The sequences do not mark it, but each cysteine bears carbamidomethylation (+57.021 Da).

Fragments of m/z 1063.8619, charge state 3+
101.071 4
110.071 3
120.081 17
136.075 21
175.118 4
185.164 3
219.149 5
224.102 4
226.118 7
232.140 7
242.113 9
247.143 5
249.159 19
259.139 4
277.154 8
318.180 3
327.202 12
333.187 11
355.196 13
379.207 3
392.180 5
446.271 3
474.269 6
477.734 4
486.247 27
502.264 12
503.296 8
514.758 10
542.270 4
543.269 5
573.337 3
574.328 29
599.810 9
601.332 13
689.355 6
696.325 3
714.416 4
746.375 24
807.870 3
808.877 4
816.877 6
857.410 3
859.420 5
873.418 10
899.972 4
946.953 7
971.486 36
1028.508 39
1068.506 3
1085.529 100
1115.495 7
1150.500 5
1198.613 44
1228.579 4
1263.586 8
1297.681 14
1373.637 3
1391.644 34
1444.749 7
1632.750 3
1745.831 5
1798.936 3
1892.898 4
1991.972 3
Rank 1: no peptide assigned

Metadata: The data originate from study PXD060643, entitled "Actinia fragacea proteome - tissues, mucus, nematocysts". Taxon: Actinia fragacea. Experimental condition: material: nematocysts; extract: SDT buffer protein extract, trypsin digest. The digest was prepared with trypsin. Instrument used: Q Exactive HF.